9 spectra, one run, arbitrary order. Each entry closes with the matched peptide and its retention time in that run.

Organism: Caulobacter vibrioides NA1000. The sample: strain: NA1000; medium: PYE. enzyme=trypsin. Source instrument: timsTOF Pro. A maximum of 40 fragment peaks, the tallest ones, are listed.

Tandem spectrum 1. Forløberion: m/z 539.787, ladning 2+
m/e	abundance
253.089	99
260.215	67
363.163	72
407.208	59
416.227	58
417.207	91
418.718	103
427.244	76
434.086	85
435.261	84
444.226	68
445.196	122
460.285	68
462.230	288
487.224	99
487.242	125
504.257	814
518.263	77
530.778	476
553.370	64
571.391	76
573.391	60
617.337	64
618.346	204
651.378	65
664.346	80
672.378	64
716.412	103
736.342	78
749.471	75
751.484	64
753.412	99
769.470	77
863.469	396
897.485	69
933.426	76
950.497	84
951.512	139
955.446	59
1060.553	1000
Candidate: QSFVIPTMR [high]
Peaks accounted for:
- 363.16: b3
- 407.21: y3
- 444.23: b4-H2O
- 462.23: b4
- 487.22: y4-NH3
- 504.26: y4
- 530.78: p-H2O(2+)
- 617.34: y5
- 672.38: b6
- 716.41: y6
- 863.47: y7
- 950.50: y8
tR = 37.0 min

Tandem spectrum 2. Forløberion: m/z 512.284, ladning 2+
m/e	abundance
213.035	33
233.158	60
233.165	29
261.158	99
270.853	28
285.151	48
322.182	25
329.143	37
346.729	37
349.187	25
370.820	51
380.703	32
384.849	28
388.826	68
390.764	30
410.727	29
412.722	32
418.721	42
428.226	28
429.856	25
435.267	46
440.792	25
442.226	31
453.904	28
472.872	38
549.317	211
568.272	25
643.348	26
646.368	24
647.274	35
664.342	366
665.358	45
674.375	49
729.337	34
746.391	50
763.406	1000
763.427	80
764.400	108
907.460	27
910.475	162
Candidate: LFVDNIFR [high]
Peaks accounted for:
- 233.17: a2
- 261.16: b2
- 322.18: y2
- 329.14: int VDN
- 435.27: y3
- 442.23: int VDNI
- 549.32: y4
- 664.34: y5
- 746.39: y6-NH3
- 763.41: y6
- 910.48: y7
tR = 47.2 min

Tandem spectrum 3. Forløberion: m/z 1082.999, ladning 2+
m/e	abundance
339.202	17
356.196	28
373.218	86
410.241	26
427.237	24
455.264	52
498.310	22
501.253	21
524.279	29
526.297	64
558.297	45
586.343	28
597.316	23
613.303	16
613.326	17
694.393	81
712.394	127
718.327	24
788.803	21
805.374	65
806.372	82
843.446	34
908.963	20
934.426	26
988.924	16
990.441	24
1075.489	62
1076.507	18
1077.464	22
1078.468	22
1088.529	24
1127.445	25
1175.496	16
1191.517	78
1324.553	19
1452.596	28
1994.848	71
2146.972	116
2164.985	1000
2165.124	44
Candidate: AVGGGIASVMMNSGQSC[Carbamidomethyl]NAPTR [fairly high]; else AVAGGVASVMMNSGQSC[Carbamidomethyl]NAPTR [very low]
Peaks accounted for, taking the likeliest candidate:
- 356.20: y3-NH3
- 373.22: y3
- 427.24: y4-NH3
- 455.26: b6
- 526.30: b7
- 558.30: y5
- 613.33: b8
- 694.39: b9-H2O
- 712.39: b9
- 718.33: y6
- 805.37: y7
- 843.45: b10
- 988.92: y20-H2O(2+)
- 990.44: y9
- 1077.46: y10
- 1078.47: y10 iso1
- 1088.53: b12
- 1191.52: y11
- 1994.85: y20
- 2164.99: p
tR = 29.9 min

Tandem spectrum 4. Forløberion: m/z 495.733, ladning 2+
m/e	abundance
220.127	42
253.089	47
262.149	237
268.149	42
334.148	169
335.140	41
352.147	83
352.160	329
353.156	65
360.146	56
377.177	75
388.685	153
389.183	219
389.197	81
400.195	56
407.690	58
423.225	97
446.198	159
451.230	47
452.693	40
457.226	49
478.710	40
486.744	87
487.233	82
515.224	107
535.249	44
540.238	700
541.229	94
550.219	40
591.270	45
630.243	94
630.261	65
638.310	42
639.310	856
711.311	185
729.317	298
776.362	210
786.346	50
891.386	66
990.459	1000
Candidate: VDHVYDSR [high]
Peaks accounted for:
- 253.09: int DH
- 262.15: y2
- 334.15: b3-H2O
- 352.16: b3
- 360.15: y3-NH3
- 377.18: y3
- 388.69: y6(2+)
- 400.20: int HVY
- 446.20: y7(2+)
- 451.23: b4
- 515.22: int DHVY
- 540.24: y4
- 639.31: y5
- 711.31: b6-H2O
- 729.32: b6
- 776.36: y6
- 891.39: y7
- 990.46: p
tR = 13.8 min

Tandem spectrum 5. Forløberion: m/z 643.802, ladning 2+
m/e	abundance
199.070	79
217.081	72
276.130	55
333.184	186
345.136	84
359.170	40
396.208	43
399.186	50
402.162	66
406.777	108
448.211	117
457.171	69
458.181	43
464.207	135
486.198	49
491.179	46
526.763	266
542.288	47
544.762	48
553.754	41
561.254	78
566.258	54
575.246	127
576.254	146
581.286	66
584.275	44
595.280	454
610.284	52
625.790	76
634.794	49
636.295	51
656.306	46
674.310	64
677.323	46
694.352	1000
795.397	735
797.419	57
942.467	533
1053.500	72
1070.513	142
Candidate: TDQFTVFDSAR [high]
Peaks accounted for:
- 199.07: b2-H2O
- 217.08: b2
- 333.18: y3
- 345.14: b3
- 448.21: y4
- 526.76: y9-H2O(2+)
- 575.25: b5-H2O
- 584.28: y10-H2O(2+)
- 595.28: y5
- 634.79: p-H2O(2+)
- 674.31: b6-H2O
- 677.32: y6-NH3
- 694.35: y6
- 795.40: y7
- 942.47: y8
- 1053.50: y9-NH3
- 1070.51: y9
tR = 32.8 min

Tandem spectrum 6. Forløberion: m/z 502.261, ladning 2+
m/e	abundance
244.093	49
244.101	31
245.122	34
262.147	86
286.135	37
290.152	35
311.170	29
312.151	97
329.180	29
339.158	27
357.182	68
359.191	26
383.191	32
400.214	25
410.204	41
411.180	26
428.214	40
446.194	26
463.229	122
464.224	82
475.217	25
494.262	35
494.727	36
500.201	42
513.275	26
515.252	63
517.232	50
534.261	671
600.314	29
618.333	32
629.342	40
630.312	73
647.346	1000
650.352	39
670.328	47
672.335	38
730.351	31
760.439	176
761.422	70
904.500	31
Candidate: GDALLASNSR [high]
Peaks accounted for:
- 244.09: b3
- 245.12: y2-NH3
- 262.15: y2
- 329.18: a4
- 357.18: b4
- 446.19: y4-NH3
- 463.23: y4
- 517.23: y5-NH3
- 534.26: y5
- 629.34: y6-H2O
- 630.31: y6-NH3
- 647.35: y6
- 760.44: y7
tR = 20.7 min

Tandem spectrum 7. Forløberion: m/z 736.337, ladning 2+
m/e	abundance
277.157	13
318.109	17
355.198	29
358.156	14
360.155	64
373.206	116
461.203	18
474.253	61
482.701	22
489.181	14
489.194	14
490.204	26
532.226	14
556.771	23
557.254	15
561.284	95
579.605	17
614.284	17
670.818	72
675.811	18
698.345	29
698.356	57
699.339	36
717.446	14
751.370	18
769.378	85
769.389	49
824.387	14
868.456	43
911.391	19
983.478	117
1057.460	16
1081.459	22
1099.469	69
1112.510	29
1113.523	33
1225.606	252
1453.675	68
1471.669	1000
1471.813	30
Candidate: MDIEDVAHSTPEK [high]
Peaks accounted for:
- 355.20: y3-H2O
- 360.16: b3
- 373.21: y3
- 461.20: a4
- 474.25: y4
- 489.19: b4
- 556.77: y10(2+)
- 561.28: y5
- 670.82: y12(2+)
- 698.35: y6
- 751.37: y7-H2O
- 769.39: y7
- 868.46: y8
- 911.39: b8
- 983.48: y9
- 1081.46: b10-H2O
- 1099.47: b10
- 1112.51: y10
- 1113.52: y10 iso1
- 1225.61: y11
- 1471.67: p
tR = 25.0 min

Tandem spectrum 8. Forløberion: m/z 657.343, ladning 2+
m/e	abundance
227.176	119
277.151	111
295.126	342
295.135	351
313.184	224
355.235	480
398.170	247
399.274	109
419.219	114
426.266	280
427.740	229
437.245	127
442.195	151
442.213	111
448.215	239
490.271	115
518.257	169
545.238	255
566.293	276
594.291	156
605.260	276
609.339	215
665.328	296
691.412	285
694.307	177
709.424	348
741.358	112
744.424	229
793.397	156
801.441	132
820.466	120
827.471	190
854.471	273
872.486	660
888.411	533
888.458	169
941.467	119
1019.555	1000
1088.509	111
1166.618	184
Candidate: LLQAPVSYFFE [high]
Peaks accounted for:
- 227.18: b2
- 295.13: y2
- 313.18: int LQA
- 355.24: b3
- 398.17: int SYF
- 426.27: b4
- 442.20: y3
- 545.24: int SYFF
- 594.29: int PVSYF
- 605.26: y4
- 691.41: b7-H2O
- 709.42: b7
- 741.36: int PVSYFF
- 854.47: b8-H2O
- 872.49: b8
- 888.41: y7
- 1019.56: b9
- 1166.62: b10
tR = 58.3 min

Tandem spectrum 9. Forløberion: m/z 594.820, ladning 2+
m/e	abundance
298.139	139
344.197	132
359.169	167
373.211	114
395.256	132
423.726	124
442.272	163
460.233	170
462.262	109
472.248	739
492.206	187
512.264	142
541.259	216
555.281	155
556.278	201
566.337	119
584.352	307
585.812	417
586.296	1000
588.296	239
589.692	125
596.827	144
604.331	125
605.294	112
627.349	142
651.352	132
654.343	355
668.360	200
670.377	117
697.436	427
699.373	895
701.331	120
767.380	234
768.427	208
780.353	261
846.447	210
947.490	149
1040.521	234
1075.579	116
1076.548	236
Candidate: IGATFLNPEAR [high]
Peaks accounted for:
- 298.14: int PEA
- 423.73: y7(2+)
- 472.25: y4
- 585.81: p-H2O(2+)
- 586.30: y5
- 699.37: y6
- 846.45: y7
- 947.49: y8
tR = 32.8 min